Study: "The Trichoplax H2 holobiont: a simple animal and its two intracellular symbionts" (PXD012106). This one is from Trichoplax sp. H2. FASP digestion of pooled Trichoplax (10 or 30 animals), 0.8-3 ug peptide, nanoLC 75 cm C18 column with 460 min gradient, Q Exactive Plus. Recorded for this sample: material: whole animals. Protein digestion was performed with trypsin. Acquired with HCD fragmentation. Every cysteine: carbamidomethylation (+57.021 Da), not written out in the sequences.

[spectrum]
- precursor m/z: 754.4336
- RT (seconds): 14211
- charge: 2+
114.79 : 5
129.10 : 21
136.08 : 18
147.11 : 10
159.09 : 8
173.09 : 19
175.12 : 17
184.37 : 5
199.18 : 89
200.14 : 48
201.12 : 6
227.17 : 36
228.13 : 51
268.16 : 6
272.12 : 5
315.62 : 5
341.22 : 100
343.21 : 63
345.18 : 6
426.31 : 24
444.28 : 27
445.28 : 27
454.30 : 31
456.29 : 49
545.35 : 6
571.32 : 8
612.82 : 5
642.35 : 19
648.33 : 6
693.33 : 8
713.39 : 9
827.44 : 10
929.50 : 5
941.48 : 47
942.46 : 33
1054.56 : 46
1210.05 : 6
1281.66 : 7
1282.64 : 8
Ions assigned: y1 = 175.12, y3 = 343.21, y4 = 456.29, y5 = 571.32, y6 = 642.35, y7 = 713.39, y8 = 827.44, y9 = 941.48, y10 = 1054.56, b2 = 227.17, b3 = 341.22, b4 = 454.30, a2 = 199.18, a4 = 426.31, IN-CO internal = 200.14, IN internal = 228.13
Suggested sequence: LINIINNAADIPAR (secure)
Mods: none; Elemental formula: C66H114N20O20; Mass error: +0.5 ppm; Explained intensity: 72%; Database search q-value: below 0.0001; Protein match: Hydroxymethylglutaryl-CoA synthase (TRIADDRAFT_27878, B3S1Q3); Observed mass: 1506.853 Da; Residues the ladder does not order: P12-A13